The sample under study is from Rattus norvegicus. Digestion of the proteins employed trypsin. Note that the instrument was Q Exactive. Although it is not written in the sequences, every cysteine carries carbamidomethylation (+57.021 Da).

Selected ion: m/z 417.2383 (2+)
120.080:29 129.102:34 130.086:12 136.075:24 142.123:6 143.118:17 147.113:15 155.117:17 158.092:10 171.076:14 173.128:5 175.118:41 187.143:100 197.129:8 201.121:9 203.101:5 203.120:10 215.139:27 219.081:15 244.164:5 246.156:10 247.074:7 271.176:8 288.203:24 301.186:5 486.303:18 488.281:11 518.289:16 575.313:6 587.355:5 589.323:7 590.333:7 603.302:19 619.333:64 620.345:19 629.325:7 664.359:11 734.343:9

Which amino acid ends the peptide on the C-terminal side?
Arginine (R).

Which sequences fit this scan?
TLTTELR
How sure: very likely, 90%

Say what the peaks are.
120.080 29 ?
129.102 34 ?
130.086 12 ?
136.075 24 ?
142.123 6 ?
143.118 17 ?
147.113 15 ?
155.117 17 ?
158.092 10 y1-NH3+
171.076 14 ?
173.128 5 ?
175.118 41 y1+
187.143 100 a2+
197.129 8 b2-H2O+
201.121 9 ?
203.101 5 internal TT
203.120 10 ?
215.139 27 b2+
219.081 15 ?
244.164 5 ?
246.156 10 ?
247.074 7 ?
271.176 8 y2-NH3+
288.203 24 y2+
301.186 5 ?
486.303 18 ?
488.281 11 ?
518.289 16 y4+
575.313 6 ?
587.355 5 ?
589.323 7 ?
590.333 7 ?
603.302 19 ?
619.333 64 y5+
620.345 19 ?
629.325 7 ?
664.359 11 ?
734.343 9 ?

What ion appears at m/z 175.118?
The ion y1+ accounts for m/z 175.118: the last residue (R), charge 1+.

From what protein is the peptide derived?
Trimethyllysine dioxygenase, mitochondrial (Tmlhe, Q91ZW6), residues 358 to 364.